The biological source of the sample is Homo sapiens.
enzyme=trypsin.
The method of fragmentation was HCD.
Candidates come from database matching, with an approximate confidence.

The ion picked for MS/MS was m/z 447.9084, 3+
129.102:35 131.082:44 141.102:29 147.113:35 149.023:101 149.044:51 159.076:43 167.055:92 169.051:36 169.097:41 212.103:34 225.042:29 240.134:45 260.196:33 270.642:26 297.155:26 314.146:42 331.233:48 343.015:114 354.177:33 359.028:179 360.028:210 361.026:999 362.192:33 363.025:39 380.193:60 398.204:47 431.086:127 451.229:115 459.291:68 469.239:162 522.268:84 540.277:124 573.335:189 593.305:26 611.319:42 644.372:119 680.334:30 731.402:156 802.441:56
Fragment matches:
m/z 129.10: y1-H2O
m/z 131.08: internal GT-CO
m/z 141.10: a2
m/z 147.11: y1
m/z 159.08: internal GT
m/z 169.10: b2
m/z 240.13: b3
m/z 260.20: y2
m/z 297.16: b4
m/z 314.15: internal ANGA
m/z 331.23: y3
m/z 380.19: b5-H2O
m/z 398.20: b5
m/z 451.23: b6-H2O
m/z 459.29: y5
m/z 469.24: b6
m/z 522.27: b7-H2O
m/z 540.28: b7
m/z 573.34: y6
m/z 593.31: b8-H2O
m/z 611.32: b8
m/z 644.37: y7
m/z 680.33: b9-H2O
m/z 731.40: y8
m/z 802.44: y9
Best candidate: PAAGTAAASANGAAIK
Conf.: 0.99
Modifications: none
Elemental formula: C56H96N18O20
Precursor error: -1.1 ppm
Share of listed intensity explained: 45%
Source protein: Cyclin-dependent kinase inhibitor 1C (CDKN1C, P49918)
Species: Homo sapiens
Neutral mass: 1340.703 Da
Residues the ladder does not order: P1-A2, G12-A13